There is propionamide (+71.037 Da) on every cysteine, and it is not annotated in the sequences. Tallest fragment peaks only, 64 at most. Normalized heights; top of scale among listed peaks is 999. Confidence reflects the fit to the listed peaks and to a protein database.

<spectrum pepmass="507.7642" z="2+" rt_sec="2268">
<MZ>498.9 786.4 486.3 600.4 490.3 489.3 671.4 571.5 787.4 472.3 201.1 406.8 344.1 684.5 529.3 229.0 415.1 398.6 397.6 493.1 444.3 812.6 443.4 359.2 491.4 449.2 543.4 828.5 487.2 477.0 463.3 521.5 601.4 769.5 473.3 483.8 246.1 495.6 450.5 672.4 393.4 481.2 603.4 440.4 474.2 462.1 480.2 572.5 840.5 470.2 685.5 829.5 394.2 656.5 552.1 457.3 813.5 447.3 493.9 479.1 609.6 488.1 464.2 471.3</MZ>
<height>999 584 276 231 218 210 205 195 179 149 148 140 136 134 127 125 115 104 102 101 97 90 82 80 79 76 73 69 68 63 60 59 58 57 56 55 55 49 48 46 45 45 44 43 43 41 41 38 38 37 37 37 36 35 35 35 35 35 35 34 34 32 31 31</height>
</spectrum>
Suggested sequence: DLDANPLTR - confident
Molecular formula: C42H71N13O16; Share of listed intensity explained: 49%; Cleavages seen: 4 of 8; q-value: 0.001; Neutral mass: 1013.514 Da; Residues whose order the peaks leave open: D1-L2, P6-R9
Peak labels: y_4+ (486.3), y_5+ (600.4), y_6+ (671.4), y_7+ (786.4), b_2+ (229.0), b_3+ (344.1), b_4+ (415.1), b_5+ (529.3), a_2+ (201.1), parent-H2O++ (498.9), y_4+ 13C (487.2), y_5+ 13C (601.4), y_6+ 13C (672.4), y_7+ 13C (787.4)

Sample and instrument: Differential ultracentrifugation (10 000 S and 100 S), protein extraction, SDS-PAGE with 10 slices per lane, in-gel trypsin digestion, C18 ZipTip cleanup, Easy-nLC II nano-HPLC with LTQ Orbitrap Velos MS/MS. Conditions of this sample: run type: fraction series; organism: Methanosaeta and Candidatus Velamenicoccus archaeovorus (enrichment culture); material: cells; medium: methanogenic medium with limonene as carbon source; fraction: gel slice 01. For digestion, trypsin was used. Data were collected with CID fragmentation on LTQ Orbitrap Velos. Low-resolution MS/MS; allow 0.5 m/z on fragment masses.